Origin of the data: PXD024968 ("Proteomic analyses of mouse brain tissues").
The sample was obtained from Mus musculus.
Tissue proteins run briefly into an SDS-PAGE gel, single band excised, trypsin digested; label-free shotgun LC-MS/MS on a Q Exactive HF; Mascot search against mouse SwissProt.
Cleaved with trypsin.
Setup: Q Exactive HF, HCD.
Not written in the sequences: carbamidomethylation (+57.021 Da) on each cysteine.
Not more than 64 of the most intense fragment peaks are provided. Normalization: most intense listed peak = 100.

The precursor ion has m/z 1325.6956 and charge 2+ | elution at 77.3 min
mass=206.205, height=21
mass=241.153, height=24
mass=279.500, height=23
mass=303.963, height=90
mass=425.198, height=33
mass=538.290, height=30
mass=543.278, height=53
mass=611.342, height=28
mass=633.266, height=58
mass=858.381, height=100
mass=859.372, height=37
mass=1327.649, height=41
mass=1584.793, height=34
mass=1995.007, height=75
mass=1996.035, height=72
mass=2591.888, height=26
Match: AITQELPSLLGSIGLGKNPGAPNCDK (low, 60%)
Precursor neutral mass: 2649.377 Da
Marked peaks: 633.266 y_5 | 858.381 y_8 | 1327.649 y_13 | 1584.793 y_16 | 543.278 b_5